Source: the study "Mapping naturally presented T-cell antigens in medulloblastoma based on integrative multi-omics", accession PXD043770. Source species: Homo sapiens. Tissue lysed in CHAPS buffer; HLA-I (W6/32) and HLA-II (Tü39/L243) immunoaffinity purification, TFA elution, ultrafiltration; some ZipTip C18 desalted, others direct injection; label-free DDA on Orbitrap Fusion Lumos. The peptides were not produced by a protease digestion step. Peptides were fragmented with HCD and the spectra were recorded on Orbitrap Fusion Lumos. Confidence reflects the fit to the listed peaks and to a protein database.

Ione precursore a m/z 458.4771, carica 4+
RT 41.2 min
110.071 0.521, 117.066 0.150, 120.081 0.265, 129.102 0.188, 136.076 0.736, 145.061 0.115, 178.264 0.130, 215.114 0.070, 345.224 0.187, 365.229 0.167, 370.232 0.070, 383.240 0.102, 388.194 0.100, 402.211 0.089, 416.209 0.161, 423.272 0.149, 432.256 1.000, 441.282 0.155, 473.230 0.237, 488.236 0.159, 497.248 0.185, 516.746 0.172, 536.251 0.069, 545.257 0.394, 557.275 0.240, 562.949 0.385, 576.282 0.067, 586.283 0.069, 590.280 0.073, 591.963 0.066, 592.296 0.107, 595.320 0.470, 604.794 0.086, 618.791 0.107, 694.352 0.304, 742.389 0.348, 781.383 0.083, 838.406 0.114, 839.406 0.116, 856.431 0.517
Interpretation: GSSRLSSYHNFYSIRG 0.99
Modifications: none; Chemical formula: C80H119N25O25; Calculated mass: 1829.8809 Da; Share of listed intensity explained: 71%; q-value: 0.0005; Protein's organism: Homo sapiens; Neutral mass: 1829.879 Da; Stretches of unproven order: S3-R4, L5-Y8, I14-G16
Matched peaks:
- H immonium, 110.071
- a2, 117.066
- F immonium, 120.081
- Y immonium, 136.076
- b2, 145.061
- y2-NH3, 215.114
- y3, 345.224
- b4, 388.194
- y4, 432.256
- b9++, 488.236
- y8++, 497.248
- b10-H2O++, 536.251
- b10++, 545.257
- y14+++, 562.949
- y15+++, 591.963
- y15+++ iso1, 592.296
- y5, 595.320
- b11++, 618.791
- y6, 742.389
- b8, 838.406
- y7-NH3, 839.406
- y7, 856.431